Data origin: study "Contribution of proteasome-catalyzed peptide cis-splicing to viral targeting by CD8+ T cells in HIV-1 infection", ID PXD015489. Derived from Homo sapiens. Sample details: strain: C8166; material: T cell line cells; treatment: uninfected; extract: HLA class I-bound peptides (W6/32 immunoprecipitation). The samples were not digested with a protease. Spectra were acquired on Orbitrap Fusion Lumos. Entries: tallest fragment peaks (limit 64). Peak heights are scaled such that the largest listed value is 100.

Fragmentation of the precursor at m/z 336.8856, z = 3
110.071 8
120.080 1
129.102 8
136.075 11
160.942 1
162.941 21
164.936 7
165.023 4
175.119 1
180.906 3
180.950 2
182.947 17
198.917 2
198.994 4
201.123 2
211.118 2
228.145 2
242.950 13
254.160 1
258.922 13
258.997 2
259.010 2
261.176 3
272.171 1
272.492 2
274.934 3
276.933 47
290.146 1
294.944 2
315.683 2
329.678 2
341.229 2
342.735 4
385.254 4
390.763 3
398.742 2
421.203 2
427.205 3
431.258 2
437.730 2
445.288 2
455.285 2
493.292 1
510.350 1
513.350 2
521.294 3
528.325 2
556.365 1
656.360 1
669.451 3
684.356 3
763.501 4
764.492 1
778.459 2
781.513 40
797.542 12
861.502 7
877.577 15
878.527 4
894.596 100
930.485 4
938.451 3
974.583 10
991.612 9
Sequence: NPKRKPRL (99%)
Formula: C44H81N17O10
Cleavages seen: 5 of 7
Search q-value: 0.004
Assigned peaks: {"y(3)": 385.254, "y(6)-NH3++": 390.763, "internal PKRK": 510.350, "y(4)": 513.350, "y(5)": 669.451, "internal PKRKPR": 763.501, "y(6)": 797.542, "y(7)-NH3": 877.577, "y(7)": 894.596}